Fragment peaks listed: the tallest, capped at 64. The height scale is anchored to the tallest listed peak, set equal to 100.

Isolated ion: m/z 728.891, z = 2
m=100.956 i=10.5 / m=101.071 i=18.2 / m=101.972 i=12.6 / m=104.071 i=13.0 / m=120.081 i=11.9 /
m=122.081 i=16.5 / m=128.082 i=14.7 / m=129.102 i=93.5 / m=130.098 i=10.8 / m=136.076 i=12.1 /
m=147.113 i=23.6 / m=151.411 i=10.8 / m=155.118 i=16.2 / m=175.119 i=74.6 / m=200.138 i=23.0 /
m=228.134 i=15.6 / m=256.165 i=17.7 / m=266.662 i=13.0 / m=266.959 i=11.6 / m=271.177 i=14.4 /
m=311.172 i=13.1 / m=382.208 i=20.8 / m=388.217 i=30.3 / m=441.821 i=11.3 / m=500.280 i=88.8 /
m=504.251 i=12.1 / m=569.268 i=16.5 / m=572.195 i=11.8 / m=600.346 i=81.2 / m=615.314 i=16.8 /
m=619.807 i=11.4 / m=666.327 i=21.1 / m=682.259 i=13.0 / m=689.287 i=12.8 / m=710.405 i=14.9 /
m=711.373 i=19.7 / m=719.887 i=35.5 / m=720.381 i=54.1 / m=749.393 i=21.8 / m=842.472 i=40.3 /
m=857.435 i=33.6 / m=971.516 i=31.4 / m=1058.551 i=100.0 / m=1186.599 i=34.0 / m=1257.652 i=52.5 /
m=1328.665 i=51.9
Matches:
  KAAQSEIEPVQTR (prob. 99%)
Modifications: none
Calculated monoisotopic mass: 1455.7682 Da
Backbone bonds with an ion: 8 of 12
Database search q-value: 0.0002
Neutral mass: 1455.767 Da
Order taken from the database: I7-E8, P9-T12
Assigned peaks:
m=100.956 i=10.5 unknown / m=101.071 i=18.2 Imm-Q / m=101.972 i=12.6 unknown / m=104.071 i=13.0 unknown / m=120.081 i=11.9 unknown /
m=122.081 i=16.5 unknown / m=128.082 i=14.7 unknown / m=129.102 i=93.5 unknown / m=130.098 i=10.8 unknown / m=136.076 i=12.1 unknown /
m=147.113 i=23.6 unknown / m=151.411 i=10.8 unknown / m=155.118 i=16.2 unknown / m=175.119 i=74.6 y1 / m=200.138 i=23.0 b2 /
m=228.134 i=15.6 int(VQ) / m=256.165 i=17.7 unknown / m=266.662 i=13.0 unknown / m=266.959 i=11.6 unknown / m=271.177 i=14.4 b3 /
m=311.172 i=13.1 unknown / m=382.208 i=20.8 b4-17 / m=388.217 i=30.3 unknown / m=441.821 i=11.3 unknown / m=500.280 i=88.8 unknown /
m=504.251 i=12.1 unknown / m=569.268 i=16.5 unknown / m=572.195 i=11.8 unknown / m=600.346 i=81.2 y5 / m=615.314 i=16.8 b6 /
m=619.807 i=11.4 unknown / m=666.327 i=21.1 unknown / m=682.259 i=13.0 unknown / m=689.287 i=12.8 unknown / m=710.405 i=14.9 unknown /
m=711.373 i=19.7 b7-17 / m=719.887 i=35.5 precursor-18^2 / m=720.381 i=54.1 precursor-17^2 / m=749.393 i=21.8 unknown / m=842.472 i=40.3 y7 /
m=857.435 i=33.6 b8 / m=971.516 i=31.4 y8 / m=1058.551 i=100.0 y9 / m=1186.599 i=34.0 y10 / m=1257.652 i=52.5 y11 /
m=1328.665 i=51.9 y12

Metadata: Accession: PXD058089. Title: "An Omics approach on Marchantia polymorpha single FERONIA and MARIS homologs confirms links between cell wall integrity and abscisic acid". The sample was taken from Marchantia polymorpha. Sample details: run type: fraction series; material: thallus with rhizoids; pooled conditions: Tak-1, Tak-2, Mpfer-1, Mpmri-1; extract: strong cation exchange fractionation; fraction: SCX fraction 6. The proteins underwent trypsin digestion. Instrument: Q Exactive Plus, HCD.